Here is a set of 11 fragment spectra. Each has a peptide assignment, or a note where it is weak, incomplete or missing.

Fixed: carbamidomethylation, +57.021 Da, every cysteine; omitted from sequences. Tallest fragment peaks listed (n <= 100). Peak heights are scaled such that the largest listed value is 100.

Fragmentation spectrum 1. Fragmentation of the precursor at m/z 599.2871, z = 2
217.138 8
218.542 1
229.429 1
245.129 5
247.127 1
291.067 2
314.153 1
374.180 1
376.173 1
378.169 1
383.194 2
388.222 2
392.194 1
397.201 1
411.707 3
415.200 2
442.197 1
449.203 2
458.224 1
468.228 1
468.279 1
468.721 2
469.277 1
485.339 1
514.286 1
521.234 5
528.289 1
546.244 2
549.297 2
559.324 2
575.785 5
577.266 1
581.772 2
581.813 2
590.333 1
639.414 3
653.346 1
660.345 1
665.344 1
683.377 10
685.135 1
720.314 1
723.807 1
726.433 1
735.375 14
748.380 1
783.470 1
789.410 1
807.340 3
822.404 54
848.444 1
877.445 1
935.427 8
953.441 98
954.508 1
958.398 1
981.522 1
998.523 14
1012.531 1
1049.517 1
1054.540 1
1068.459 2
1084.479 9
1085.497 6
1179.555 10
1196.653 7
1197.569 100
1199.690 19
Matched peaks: {"y3": 392.194, "y4": 521.234, "y5": 735.375, "y6": 822.404, "y6++": 411.707, "y7": 953.441, "y8": 1084.479, "b2": 245.129, "b3": 376.173, "y7-H2O": 935.427, "y7-H2O++": 468.228, "a2": 217.138, "parent": 1197.569, "internal K[+86.0368]EN": 458.224}
Shortlist:
* LMMSK[+86.0368]ENMK (0.90)

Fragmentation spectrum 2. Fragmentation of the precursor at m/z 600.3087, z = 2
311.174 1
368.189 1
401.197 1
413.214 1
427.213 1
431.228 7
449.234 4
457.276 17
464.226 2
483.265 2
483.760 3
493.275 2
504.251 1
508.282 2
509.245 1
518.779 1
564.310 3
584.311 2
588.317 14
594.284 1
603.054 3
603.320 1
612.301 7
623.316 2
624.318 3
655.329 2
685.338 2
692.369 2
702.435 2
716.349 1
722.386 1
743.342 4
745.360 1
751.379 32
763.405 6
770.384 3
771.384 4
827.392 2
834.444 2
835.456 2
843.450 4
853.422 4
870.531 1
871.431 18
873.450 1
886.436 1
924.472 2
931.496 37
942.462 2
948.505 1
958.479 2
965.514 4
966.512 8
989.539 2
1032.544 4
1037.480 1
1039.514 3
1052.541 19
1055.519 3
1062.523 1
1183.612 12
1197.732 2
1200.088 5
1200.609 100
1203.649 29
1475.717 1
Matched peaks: {"y4": 457.276, "y5": 588.317, "y6": 751.379, "y7": 965.514, "y8": 1052.541, "b3": 449.234, "b4": 612.301, "b5": 743.342, "b3-H2O": 431.228, "a4": 584.311, "internal K[+86.0368]YM": 509.245}
Shortlist:
* FSK[+86.0368]YMPNVK (0.90)

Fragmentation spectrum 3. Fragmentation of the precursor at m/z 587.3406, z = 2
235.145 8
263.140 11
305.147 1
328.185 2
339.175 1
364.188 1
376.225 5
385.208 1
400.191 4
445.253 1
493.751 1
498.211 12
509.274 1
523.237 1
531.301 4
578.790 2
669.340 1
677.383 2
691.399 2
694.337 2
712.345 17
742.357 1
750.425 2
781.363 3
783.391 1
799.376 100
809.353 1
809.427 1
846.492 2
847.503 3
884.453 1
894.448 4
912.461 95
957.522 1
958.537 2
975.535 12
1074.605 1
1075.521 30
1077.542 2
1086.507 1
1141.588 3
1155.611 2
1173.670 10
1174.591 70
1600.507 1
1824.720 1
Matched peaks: {"y7": 846.492, "y8": 975.535, "y9": 1074.605, "b3": 328.185, "b4": 385.208, "y8-H2O": 957.522, "parent": 1173.670}
Shortlist:
* VVEGVKELSK[+86.0368] (0.25)
* VVEGVK[+86.0368]ELSK (0.15)
These differ only in where the modification sits.

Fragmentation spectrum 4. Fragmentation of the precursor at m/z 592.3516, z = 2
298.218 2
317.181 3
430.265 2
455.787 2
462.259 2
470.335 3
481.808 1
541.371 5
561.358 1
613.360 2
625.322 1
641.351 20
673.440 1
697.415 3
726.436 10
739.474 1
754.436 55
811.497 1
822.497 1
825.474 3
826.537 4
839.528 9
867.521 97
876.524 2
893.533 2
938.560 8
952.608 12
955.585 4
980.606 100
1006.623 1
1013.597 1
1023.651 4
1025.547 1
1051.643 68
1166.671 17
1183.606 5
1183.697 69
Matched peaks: {"y4": 470.335, "y5": 541.371, "y7": 826.537, "y8": 955.585, "y8-NH3": 938.560, "b5-H2O": 625.322, "parent": 1183.697}
Shortlist:
* EVEAK[+86.0368]APILK (0.35)

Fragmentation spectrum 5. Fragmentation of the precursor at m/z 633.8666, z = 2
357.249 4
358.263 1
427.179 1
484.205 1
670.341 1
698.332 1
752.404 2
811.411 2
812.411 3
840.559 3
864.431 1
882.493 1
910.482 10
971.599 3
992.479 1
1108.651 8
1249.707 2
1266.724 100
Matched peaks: {"y3": 357.249, "y7": 840.559, "y8": 971.599, "y9": 1108.651, "b4": 427.179, "b5": 484.205, "b6": 698.332, "b7": 811.411, "b8": 910.482, "a6": 670.341, "a8": 882.493, "parent": 1266.724}
Shortlist:
* TGHMGK[+86.0368]LVPLK (0.90)

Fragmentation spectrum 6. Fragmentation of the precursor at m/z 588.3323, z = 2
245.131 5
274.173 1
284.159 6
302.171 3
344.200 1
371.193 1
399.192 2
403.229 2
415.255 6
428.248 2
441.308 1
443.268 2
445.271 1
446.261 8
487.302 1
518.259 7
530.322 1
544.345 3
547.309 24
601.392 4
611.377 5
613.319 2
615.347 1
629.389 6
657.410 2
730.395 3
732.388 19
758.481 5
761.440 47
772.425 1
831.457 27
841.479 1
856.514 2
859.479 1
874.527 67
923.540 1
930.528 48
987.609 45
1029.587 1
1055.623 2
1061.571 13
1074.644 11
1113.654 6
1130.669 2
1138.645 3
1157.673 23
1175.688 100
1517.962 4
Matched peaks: {"y3": 403.229, "y4": 518.259, "y5": 732.388, "y6": 831.457, "y7": 930.528, "y8": 1061.571, "b2": 245.131, "b3": 344.200, "b4": 443.268, "b5": 657.410, "b6": 772.425}
Shortlist:
* IMVVK[+86.0368]DVER with an M+1 precursor (0.90)

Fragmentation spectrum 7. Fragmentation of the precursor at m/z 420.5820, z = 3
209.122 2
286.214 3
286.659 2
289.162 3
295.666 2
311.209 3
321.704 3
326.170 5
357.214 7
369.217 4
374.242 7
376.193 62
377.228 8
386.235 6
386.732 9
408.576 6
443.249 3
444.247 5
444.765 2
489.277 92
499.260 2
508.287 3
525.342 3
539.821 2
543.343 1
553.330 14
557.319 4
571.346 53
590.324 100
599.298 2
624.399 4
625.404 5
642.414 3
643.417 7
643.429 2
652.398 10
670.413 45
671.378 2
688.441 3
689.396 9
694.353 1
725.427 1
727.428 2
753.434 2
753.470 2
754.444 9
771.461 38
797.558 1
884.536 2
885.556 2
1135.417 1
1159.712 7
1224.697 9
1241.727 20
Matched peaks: {"y2": 289.162, "y3": 376.193, "y4": 489.277, "y5": 590.324, "y5++": 295.666, "y6": 689.396, "b3": 357.214, "b4": 571.346, "b5": 670.413, "b6": 771.461, "b6++": 386.235, "b7": 884.536, "y5-H2O++": 286.659, "y6-H2O": 671.378, "y9-H2O++": 557.319, "b4-H2O": 553.330, "b5-H2O": 652.398, "b6-NH3": 754.444, "b6-H2O++": 377.228, "a5": 642.414, "internal VEK[+86.0368]": 443.249}
Shortlist:
* KVEK[+86.0368]VTISNR (0.65)
* K[+86.0368]VEKVTISNR (0.25)
These differ only in where the modification sits.

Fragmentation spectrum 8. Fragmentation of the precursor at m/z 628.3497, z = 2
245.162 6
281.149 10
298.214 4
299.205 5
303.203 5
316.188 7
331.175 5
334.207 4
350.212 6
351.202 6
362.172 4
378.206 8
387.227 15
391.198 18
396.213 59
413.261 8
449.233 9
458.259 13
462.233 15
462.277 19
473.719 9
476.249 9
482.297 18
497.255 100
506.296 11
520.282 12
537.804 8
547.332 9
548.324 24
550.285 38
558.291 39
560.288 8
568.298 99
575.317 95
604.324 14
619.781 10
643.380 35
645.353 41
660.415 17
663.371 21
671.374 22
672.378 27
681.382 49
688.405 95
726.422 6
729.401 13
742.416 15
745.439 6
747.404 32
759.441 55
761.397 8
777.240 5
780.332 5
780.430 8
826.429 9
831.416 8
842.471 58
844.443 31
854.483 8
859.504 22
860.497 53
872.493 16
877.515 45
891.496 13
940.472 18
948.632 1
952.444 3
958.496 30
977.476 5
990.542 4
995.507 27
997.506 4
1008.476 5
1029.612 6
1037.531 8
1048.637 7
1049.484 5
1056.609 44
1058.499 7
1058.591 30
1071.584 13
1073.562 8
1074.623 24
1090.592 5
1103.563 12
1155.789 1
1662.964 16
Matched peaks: {"y2": 396.213, "y3": 497.255, "y4": 568.298, "y5": 681.382, "y6": 844.443, "y7": 958.496, "y8": 1071.584, "b3": 298.214, "b5": 575.317, "b6": 688.405, "b7": 759.441, "b8": 860.497, "b9": 1074.623, "b9++": 537.804, "y2-H2O": 378.206, "y4-H2O": 550.285, "y5-H2O": 663.371, "y6-H2O": 826.429, "y7-H2O": 940.472, "b5-NH3": 558.291, "b6-NH3": 671.374, "b7-NH3": 742.416, "b8-H2O": 842.471, "b9-H2O": 1056.609, "internal TK[+86.0368]": 316.188, "internal ATK[+86.0368]": 387.227, "internal LNY": 391.198, "internal NYIA": 462.233}
Shortlist:
* AILNYIATK[+86.0368]Y (0.90)

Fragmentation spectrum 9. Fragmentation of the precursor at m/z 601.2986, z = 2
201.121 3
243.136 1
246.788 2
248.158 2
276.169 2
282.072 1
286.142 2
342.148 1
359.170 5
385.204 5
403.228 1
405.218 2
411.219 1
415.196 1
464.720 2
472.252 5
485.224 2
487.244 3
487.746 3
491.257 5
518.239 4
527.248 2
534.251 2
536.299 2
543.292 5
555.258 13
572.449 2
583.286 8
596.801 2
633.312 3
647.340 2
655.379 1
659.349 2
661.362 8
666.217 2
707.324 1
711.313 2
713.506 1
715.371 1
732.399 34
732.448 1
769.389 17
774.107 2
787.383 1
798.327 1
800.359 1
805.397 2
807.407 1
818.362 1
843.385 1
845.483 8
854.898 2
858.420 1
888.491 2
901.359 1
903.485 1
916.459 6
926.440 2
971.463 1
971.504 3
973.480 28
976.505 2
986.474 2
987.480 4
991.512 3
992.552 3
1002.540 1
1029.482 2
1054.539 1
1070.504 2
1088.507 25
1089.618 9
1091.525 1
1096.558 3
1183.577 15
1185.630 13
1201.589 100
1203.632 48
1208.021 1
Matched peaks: {"y2": 248.158, "y4": 555.258, "y5": 769.389, "y6": 916.459, "y7": 973.480, "y7++": 487.244, "y8": 1088.507, "b3": 286.142, "b5": 647.340, "y8-H2O": 1070.504, "b4-H2O": 415.196, "a2": 201.121, "parent": 1201.589, "internal DGFK[+86.0368]": 534.251, "y7++ M+1": 487.746}
Shortlist:
* IDGFK[+86.0368]CFTK (0.90)

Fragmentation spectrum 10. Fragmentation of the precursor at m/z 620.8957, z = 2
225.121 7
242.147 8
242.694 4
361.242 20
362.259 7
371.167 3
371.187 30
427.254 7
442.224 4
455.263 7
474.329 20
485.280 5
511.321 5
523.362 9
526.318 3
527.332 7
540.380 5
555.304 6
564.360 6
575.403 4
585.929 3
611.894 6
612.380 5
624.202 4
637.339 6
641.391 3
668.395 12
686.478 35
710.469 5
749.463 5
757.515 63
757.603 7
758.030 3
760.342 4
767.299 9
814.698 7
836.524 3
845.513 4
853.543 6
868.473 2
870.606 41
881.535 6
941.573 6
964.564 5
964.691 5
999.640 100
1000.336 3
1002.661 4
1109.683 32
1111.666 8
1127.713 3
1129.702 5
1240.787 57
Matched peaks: {"y2": 361.242, "y3": 474.329, "y5": 686.478, "y6": 757.515, "y7": 870.606, "y8": 999.640, "y9": 1127.713, "y9++": 564.360, "b2": 242.147, "b3": 371.187, "b5": 555.304, "b6": 668.395, "y9-H2O": 1109.683, "b2-NH3": 225.121, "b7-H2O": 749.463, "parent-H2O++": 611.894, "parent-NH3++": 612.380, "parent": 1240.787, "internal ELAL": 427.254, "internal QELA": 442.224}
Shortlist:
* LQELALVLK[+86.0368]K (0.80)
* LQELALVLKK[+86.0368] (0.05)
These differ only in where the modification sits.

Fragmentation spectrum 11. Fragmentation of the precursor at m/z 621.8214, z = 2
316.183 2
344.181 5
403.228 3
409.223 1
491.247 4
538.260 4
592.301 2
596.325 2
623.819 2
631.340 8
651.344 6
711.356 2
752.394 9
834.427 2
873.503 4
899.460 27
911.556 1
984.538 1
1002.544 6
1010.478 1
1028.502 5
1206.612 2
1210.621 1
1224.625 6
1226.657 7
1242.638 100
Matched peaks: {"y3": 409.223, "y4": 538.260, "y5": 651.344, "y6": 752.394, "y7": 899.460, "y8": 1028.502, "b2": 344.181, "b3": 491.247, "b4": 592.301, "b6": 834.427, "a2": 316.183, "parent": 1242.638}
Shortlist:
* K[+86.0368]EFTLEFSR (0.90)

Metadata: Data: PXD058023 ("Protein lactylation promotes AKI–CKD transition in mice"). The sample was taken from Mus musculus. The digestion used trypsin. The experiment used timsTOF Pro as its mass spectrometer. Fragment m/z values are singly charged equivalents where a charge could be assigned, and as recorded otherwise.